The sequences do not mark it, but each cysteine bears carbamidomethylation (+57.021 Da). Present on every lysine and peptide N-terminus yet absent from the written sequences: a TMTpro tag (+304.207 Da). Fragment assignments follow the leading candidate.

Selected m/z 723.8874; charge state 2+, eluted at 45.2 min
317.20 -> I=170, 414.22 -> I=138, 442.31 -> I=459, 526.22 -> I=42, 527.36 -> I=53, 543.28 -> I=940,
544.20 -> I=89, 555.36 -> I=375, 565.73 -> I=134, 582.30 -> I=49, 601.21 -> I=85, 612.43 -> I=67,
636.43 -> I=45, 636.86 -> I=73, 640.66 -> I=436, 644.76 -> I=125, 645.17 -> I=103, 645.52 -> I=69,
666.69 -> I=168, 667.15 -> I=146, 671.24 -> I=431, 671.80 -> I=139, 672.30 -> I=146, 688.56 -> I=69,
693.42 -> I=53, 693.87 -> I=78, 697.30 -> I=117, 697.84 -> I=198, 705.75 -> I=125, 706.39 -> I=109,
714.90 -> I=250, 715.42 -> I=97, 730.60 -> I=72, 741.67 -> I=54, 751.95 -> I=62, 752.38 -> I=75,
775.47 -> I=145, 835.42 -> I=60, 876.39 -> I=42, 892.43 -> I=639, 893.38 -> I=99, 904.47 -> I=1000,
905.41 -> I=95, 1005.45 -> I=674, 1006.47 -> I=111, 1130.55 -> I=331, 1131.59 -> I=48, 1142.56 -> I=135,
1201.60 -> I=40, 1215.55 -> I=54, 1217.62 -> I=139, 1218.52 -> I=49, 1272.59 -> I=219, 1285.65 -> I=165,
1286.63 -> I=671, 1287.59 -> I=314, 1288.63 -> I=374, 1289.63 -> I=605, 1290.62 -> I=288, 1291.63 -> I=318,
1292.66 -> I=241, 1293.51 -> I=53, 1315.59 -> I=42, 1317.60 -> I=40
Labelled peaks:
- y3, 317.20
- y5, 543.28
- y6, 672.30
- y7, 835.42
- y8, 892.43
- y9, 1005.45
- b1, 442.31
- b2, 555.36
- b3, 612.43
- b4, 775.47
- b5, 904.47
- b7, 1130.55
- b8, 1201.60
- b9, 1272.59
- b9(2+), 636.86
- y5-17, 526.22
- a1, 414.22
- a2, 527.36
- p-18(2+), 714.90
- y5 13C, 544.20
- y8 13C, 893.38
- b5 13C, 905.41
- y9 13C, 1006.47
- b7 13C, 1131.59
Ranked matches: {"HLGYEPEAAR": 0.99}
Chemical formula: C58[13C]7H100N16[15N]2O19
Precursor mass error: +1.0 ppm
Share of listed intensity explained: 49%
Backbone bonds with an ion: 8 of 9
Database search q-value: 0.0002
Precursor neutral mass: 1445.760 Da

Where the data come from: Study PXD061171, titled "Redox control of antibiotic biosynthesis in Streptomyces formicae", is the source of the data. Species sampled: Streptomyces formicae. Sample details: material: whole-cell biomass; medium: SFM agar; time: 5 days growth. The proteins had been digested by trypsin. The spectra come from Orbitrap Eclipse, and fragmentation was by CID. Low-resolution MS/MS; allow 0.5 m/z on fragment masses.